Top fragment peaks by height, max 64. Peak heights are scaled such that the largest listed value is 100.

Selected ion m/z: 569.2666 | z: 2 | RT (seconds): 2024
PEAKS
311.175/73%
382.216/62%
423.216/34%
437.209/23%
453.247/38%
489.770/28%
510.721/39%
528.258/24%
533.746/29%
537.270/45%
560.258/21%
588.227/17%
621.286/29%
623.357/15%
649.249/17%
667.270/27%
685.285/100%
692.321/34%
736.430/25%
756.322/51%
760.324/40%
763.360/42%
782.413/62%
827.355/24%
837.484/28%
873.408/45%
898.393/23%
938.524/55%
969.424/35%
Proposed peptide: APAAAAPEGLM[Oxidation]V with an aluminium ion in place of three protons (+23.958 Da); the site is not settled (probable, 90%)
Annotation: y6 (685.29); b4 (311.18); b5 (382.22); y7 (756.32); b10 (873.41); prec-64(2+) (537.27); y8-64 (763.36); b9 (760.32); b6 (453.25); y10 (969.42); y7-64 (692.32); y6-64 (621.29); y6-18 (667.27); y8 (827.36); y9 (898.39); prec-18(2+) (560.26); y5 (588.23)

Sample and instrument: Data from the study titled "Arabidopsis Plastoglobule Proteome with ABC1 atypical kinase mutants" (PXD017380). The sample was obtained from Arabidopsis thaliana. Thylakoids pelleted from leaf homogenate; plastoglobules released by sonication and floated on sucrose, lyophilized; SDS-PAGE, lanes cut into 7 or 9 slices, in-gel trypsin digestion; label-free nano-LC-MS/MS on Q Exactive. The sample: strain: Col-0; time: 2.5 weeks growth; medium: soil, 16 hour photoperiod. Peptides were produced with trypsin as the protease. What were the spectra measured on? Q Exactive.